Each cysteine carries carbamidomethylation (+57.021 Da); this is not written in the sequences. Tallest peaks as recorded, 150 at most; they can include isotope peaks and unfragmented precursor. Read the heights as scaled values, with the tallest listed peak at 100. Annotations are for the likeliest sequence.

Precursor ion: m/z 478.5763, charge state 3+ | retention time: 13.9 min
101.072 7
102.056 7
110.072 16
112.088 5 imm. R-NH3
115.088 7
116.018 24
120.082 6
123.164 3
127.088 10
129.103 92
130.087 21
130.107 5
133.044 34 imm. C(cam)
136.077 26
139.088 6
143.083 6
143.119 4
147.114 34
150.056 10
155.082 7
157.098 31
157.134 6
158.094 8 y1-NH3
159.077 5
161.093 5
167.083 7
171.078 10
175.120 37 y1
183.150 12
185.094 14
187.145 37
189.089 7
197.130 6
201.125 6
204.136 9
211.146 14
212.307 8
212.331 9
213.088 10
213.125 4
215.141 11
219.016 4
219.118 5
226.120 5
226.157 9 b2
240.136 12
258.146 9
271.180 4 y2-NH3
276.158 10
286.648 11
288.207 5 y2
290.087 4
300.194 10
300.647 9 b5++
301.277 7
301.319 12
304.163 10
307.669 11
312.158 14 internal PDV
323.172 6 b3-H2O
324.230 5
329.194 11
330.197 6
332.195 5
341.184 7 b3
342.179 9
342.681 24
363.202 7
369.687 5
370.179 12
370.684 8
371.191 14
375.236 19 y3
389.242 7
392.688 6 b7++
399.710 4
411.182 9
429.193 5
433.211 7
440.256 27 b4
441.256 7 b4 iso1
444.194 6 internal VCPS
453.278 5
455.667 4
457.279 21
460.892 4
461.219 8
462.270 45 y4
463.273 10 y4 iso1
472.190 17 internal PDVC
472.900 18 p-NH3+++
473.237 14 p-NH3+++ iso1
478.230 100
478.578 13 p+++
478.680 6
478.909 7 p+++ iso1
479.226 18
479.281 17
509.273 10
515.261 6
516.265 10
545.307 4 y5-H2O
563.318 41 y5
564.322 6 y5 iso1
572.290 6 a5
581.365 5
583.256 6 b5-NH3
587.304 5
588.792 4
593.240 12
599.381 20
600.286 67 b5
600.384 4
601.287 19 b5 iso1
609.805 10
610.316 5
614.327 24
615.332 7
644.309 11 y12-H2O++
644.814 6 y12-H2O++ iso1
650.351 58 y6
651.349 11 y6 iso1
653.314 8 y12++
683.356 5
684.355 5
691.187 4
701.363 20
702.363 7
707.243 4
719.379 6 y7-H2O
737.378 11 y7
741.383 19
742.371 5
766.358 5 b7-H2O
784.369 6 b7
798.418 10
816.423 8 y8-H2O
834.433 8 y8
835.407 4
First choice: KPDVCPSSTSSLR
Probability: 0.99
Other contenders: none
Modified residues: only the fixed ones
Mass error: +6.3 ppm
Matched intensity: 35%
Source protein: Gamma-interferon-inducible lysosomal thiol reductase (IFI30, P13284)
Residues the ladder does not order: none

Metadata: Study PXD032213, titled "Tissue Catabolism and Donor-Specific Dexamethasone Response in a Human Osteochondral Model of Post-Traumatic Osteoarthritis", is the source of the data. organism=Homo sapiens. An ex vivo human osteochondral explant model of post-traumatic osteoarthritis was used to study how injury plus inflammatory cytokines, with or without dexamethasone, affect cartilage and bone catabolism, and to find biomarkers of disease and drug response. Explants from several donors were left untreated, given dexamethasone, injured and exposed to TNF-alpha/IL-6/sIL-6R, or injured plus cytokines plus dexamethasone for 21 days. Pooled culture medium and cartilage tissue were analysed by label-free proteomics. Experimental condition: material: explant culture medium; clinical group: normal (Collins grade 0-1); treatment: mechanical injury + TNF-alpha/IL-6/sIL-6R; dose: 60% strain impact; 25 ng/mL TNF-alpha + 50 ng/mL IL-6 + 250 ng/mL sIL-6R; time: pooled medium days 3-21; medium: low-glucose phenol red-free DMEM. Protease for the digest: trypsin. MS/MS on Q Exactive HF-X, fragmentation by HCD.